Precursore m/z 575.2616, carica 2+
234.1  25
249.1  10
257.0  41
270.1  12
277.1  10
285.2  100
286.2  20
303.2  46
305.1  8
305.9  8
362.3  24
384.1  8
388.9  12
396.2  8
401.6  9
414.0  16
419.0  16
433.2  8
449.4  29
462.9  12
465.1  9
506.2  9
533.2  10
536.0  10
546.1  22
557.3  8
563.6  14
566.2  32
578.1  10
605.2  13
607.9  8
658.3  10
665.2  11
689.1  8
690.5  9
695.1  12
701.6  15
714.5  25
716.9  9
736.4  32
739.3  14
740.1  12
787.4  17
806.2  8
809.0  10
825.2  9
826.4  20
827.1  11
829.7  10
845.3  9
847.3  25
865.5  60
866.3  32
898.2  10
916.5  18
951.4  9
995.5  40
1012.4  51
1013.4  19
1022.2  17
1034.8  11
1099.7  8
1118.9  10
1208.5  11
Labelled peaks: 234.1 = y2 +SK; 362.3 = y4 +GA; 449.4 = y5 +S; 665.2 = y7 +SE; 736.4 = y8 +A; 865.5 = y9 +E; 1012.4 = y10 +F; 285.2 = b2 +HF; 845.3 = b8; 916.5 = b9 +A; 995.5 = y10-NH3; 396.2 = b3-H2O; 257.0 = a2; 566.2 = p-H2O 2+; 866.3 = y9 isotope; 1013.4 = y10 isotope
Assignment: HFEASESGASK [firm, 99%]
Modified residues: none
Theoretical neutral mass: 1148.5098 Da
Intensity explained: 47%
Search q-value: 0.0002
Neutral mass: 1148.509 Da
Peptide ends: one end was not made by the enzyme

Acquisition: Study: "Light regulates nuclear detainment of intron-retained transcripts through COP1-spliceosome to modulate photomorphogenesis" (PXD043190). Sampled organism(s): Arabidopsis thaliana. Experimental condition: genotype: DCS6 overexpression (YFP tag); treatment: immunoprecipitation bait DCS6 (YFP tag). Enzyme used for proteolysis: trypsin. Data were collected with HCD fragmentation on Orbitrap Fusion. Fragments were measured at unit resolution, so match them within 0.5 m/z.